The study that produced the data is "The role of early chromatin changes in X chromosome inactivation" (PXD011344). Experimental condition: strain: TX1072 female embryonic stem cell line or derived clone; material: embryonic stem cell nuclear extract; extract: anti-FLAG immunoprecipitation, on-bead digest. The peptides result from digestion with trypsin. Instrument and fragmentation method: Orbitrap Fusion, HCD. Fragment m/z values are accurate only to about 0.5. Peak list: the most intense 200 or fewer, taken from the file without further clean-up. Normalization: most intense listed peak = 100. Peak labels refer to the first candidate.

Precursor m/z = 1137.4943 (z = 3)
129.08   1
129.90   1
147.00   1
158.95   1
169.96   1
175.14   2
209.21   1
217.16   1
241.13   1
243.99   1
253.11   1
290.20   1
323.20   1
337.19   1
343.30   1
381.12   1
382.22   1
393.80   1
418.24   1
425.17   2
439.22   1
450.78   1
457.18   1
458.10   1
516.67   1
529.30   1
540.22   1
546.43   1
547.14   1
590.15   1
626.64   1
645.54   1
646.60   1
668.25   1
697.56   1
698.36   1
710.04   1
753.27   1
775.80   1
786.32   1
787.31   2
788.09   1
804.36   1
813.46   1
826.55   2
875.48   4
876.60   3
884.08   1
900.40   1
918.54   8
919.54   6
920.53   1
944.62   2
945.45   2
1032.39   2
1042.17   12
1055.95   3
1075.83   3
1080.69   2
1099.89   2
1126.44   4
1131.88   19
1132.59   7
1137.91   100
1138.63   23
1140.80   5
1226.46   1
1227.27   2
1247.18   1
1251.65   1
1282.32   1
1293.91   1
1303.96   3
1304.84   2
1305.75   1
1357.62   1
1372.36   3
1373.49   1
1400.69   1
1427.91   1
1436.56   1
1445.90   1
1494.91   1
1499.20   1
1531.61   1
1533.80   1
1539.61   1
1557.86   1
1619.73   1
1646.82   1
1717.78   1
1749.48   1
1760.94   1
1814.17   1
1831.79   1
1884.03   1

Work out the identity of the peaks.
y1 (175.14); y2 (290.20); y3 (418.24); y4 (546.43); y6 (804.36); y7 (918.54); y8 (1032.39); y11++ (697.56); y13++ (826.55); y14++ (884.08); y19++ (1140.80); y21++ (1226.46); y23++ (1372.36); y26+++ (1042.17); y27+++ (1075.83); b3 (425.17); b4 (540.22); b5 (668.25); b12 (1400.69); b21++ (1247.18); b22++ (1303.96); y4-NH3 (529.30); y6-NH3 (787.31); y7-H2O (900.40); b6-H2O (813.46); precursor-H2O+++ (1131.88); y7 isotope (919.54)

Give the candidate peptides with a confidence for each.
WTHDKYQGDGIVEDDEETMENNEEKKDR - almost certain, 99%

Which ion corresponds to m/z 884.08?
m/z 884.08 is assigned as y14++, that is, the last 14 residues (DEETMENNEEKKDR), charge 2+.

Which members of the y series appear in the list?
y1, y2, y3, y4, y6, y7, y8, y11, y13, y14, y19, y21, y23, y26 and y27.

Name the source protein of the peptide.
Bcl-2-associated transcription factor 1 (Bclaf1, Q8K019), residues 886 to 913.